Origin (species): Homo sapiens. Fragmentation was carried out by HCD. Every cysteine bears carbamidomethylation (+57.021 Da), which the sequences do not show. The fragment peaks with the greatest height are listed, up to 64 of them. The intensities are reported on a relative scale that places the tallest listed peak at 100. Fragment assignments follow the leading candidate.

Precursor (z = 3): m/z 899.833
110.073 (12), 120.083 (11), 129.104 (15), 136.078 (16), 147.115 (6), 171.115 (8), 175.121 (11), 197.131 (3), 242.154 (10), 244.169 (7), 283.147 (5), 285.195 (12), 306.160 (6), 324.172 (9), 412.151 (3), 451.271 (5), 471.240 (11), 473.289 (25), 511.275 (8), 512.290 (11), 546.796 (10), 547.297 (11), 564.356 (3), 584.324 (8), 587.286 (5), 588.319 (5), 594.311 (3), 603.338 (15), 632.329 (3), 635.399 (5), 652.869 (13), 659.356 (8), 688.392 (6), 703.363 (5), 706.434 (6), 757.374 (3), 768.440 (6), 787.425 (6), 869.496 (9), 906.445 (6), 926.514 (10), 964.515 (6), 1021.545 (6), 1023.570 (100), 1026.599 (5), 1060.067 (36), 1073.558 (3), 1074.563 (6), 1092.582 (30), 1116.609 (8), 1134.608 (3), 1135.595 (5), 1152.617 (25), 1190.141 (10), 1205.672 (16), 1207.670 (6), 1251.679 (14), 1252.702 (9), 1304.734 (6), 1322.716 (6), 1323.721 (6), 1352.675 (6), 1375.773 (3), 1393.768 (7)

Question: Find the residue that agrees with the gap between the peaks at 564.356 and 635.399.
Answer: The step is 71.043; alanine (A) has residue mass 71.037 and matches it.

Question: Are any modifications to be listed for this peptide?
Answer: No modification to report.

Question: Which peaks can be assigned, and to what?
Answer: y1 at 175.121; y5 at 473.289; y6 at 588.319; y7 at 659.356; y9 at 869.496; y10 at 926.514; y11 at 1023.570; y11++ at 512.290; y12 at 1152.617; y13 at 1251.679; y14 at 1322.716; y15 at 1393.768; b4 at 451.271; b5 at 564.356; b6 at 635.399; b7 at 706.434; b9 at 964.515; b10 at 1021.545; b10++ at 511.275; b11 at 1092.582; b11++ at 546.796; b12 at 1205.672; b12++ at 603.338; b13 at 1304.734; b13++ at 652.869; b14 at 1375.773; b14++ at 688.392; y12-H2O at 1134.608; y12-NH3 at 1135.595; b11-H2O at 1074.563; internal-VA at 171.115; internal-GAL at 242.154; H immonium at 110.073; b11++ isotope at 547.297; y14 isotope at 1323.721

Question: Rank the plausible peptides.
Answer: HTLVLAAEEGALVAAVEPGPLADGAAVR
Match confidence: 99%

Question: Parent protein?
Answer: Interleukin-17 receptor A (IL17RA, Q96F46), residues 666 to 693.

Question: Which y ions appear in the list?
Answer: y1, y5, y6, y7, y9, y10, y11, y12, y13, y14 and y15.